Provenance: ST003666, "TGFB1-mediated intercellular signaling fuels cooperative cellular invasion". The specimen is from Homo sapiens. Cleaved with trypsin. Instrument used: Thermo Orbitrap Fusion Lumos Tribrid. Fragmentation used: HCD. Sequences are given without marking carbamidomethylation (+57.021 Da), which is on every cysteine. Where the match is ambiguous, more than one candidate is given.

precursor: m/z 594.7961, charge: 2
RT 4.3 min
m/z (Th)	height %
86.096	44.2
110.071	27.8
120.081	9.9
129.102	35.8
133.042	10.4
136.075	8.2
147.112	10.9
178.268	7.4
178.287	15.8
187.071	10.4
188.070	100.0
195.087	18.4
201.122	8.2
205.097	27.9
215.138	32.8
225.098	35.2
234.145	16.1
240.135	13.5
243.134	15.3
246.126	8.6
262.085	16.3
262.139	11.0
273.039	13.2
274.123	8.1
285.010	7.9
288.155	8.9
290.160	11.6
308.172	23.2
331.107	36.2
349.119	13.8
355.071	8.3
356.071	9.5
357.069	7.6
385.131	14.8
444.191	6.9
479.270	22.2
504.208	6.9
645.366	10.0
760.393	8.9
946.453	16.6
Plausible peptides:
* IEADDDRLNK, 0.65
* another sequence or form, 0.35
Peak assignments: 86.096 (imm(L/I)); 129.102 (y1-H2O); 147.112 (y1); 215.138 (a2); 243.134 (b2); 645.366 (y5); 760.393 (y6); 946.453 (y8)